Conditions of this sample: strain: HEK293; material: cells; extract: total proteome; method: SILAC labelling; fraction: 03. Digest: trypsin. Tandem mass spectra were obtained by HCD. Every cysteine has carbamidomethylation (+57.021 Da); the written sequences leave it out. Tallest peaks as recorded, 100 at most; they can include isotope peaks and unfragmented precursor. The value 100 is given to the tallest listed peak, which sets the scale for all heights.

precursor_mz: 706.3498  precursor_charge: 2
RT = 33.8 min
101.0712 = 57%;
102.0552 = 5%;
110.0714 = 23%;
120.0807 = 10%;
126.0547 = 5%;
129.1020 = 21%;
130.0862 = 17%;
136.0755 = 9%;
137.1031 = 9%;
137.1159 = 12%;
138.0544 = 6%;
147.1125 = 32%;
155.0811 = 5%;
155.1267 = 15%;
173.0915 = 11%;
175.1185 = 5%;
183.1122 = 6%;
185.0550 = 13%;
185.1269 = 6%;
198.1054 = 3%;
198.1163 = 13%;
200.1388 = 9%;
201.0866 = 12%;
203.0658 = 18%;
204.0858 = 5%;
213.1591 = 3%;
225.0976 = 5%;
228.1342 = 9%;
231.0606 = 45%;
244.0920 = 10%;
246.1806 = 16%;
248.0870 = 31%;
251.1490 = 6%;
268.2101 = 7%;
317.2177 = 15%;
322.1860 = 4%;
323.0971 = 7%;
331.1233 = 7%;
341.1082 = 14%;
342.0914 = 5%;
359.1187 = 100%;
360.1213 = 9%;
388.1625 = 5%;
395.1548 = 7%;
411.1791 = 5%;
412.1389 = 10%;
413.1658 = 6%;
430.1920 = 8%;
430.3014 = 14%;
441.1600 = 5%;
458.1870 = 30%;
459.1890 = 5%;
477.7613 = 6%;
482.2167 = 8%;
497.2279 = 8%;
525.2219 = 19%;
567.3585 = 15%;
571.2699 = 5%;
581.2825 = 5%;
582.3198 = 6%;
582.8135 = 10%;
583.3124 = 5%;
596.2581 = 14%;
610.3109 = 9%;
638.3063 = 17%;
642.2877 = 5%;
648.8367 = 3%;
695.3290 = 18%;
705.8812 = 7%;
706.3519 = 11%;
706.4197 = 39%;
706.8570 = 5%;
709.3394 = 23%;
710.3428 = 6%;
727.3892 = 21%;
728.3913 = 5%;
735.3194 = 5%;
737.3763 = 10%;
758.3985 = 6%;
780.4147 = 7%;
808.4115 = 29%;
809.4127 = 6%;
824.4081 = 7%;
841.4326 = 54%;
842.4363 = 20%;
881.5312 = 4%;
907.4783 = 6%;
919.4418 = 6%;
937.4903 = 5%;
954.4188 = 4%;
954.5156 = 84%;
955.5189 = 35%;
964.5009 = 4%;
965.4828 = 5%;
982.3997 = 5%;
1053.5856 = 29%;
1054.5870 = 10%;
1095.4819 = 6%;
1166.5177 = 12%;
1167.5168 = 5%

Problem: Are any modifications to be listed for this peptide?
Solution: No modifications to list.

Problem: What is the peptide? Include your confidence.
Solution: DDQVLNCHLAVK
Est. probability: 99%
Alternative assignments: -

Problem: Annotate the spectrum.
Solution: 101.07 Q immonium | 110.07 H immonium | 129.10 y1-H2O | 130.09 y1-NH3 | 147.11 y1 | 185.13 int LA | 200.14 int QV-CO | 203.07 a2 | 213.16 int VL | 228.13 int QV | 231.06 b2 | 244.09 int DQ | 246.18 y2 | 251.15 int HL | 317.22 y3 | 322.19 int HLA | 331.12 a3 | 341.11 b3-H2O | 342.09 b3-NH3 | 359.12 b3 | 360.12 b3 isotope | 388.16 int LNC | 411.18 int CHL | 412.14 int NCH | 430.19 a4 | 430.30 y4 | 441.16 b4-NH3 | 458.19 b4 | 459.19 b4 isotope | 477.76 y8^2 | 482.22 int CHLA | 525.22 int LNCH | 567.36 y5 | 571.27 b5 | 582.81 y10-NH3^2 | 583.31 y10-NH3^2 isotope | 648.84 y11^2 | 706.35 precursor^2 | 706.86 precursor^2 isotope | 727.39 y6 | 728.39 y6 isotope | 824.41 y7-NH3 | 841.43 y7 | 842.44 y7 isotope | 937.49 y8-NH3 | 954.52 y8 | 955.52 y8 isotope | 982.40 b8 | 1053.59 y9 | 1054.59 y9 isotope | 1095.48 b9 | 1166.52 b10 | 1167.52 b10 isotope

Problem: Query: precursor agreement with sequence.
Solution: The expected m/z is 706.3536, making the error -5.3 ppm.

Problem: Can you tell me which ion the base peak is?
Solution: m/z 359.1187 is due to b3, that is, the first 3 residues (DDQ), charge 1+.

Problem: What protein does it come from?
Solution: Dehydrodolichyl diphosphate synthase complex subunit NUS1 (NUS1, Q96E22), residues 178 to 189.

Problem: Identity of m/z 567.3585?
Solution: mz=567.3585; ion=y5; description=the last 5 residues (HLAVK), charge 1+